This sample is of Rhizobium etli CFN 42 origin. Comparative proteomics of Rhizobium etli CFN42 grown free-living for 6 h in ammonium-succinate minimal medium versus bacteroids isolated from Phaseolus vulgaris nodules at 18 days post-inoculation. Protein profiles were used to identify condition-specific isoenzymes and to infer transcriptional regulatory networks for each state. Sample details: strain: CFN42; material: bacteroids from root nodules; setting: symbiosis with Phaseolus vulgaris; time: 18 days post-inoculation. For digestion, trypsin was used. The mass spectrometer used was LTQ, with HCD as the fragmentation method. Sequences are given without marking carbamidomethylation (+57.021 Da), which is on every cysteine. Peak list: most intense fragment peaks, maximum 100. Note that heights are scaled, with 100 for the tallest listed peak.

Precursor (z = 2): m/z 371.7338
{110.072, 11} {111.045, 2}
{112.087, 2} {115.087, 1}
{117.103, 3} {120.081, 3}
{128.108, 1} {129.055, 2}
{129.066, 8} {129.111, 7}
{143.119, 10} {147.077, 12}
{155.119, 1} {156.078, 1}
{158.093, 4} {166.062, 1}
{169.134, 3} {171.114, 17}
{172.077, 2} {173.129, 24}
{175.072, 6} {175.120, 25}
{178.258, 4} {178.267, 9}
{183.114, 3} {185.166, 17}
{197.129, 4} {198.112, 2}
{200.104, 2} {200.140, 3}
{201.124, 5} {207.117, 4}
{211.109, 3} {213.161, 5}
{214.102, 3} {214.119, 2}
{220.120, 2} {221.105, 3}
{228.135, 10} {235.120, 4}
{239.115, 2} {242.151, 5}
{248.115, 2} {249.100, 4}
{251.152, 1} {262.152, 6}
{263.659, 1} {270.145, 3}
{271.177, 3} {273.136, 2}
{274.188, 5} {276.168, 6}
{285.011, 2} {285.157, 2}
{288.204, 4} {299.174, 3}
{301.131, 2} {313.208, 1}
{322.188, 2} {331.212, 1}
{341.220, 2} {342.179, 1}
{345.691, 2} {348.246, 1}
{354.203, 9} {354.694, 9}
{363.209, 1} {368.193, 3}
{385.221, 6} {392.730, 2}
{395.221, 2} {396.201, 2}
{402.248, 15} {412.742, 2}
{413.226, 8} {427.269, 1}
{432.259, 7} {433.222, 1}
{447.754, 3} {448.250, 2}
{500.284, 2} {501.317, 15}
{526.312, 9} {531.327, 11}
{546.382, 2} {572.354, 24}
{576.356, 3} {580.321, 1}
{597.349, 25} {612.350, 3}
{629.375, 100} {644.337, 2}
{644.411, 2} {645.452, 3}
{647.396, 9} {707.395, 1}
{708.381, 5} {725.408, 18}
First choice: LGAVNLR [secure, 99%]
Mods: none
Molecular formula: C32H59N11O9
Precursor error: +4.5 ppm
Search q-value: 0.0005
From protein: Chromosome partition protein Smc (smc, Q2KBH5)
Residues: 946-952
Protein's organism: Rhizobium etli
Residues whose order the peaks leave open: none
Ion assignments: R-NH3 immonium at 112.087 | a2 at 143.119 | y1-NH3 at 158.093 | b2 at 171.114 | y1 at 175.120 | internal GAV at 228.135 | b3 at 242.151 | y2-NH3 at 271.177 | internal AVN at 285.157 | y2 at 288.204 | b4 at 341.220 | internal GAVN at 342.179 | y3-NH3 at 385.221 | y3 at 402.248 | y4 at 501.317 | y5 at 572.354 | y6-NH3 at 612.350 | y6 at 629.375
Likely also present: SSIVQALHTR (3+, m/z 371.21): b2 at 175.072 | y2 at 276.168 | y3 at 413.226 | y4 at 526.312 | y5 at 597.349 | y6 at 725.408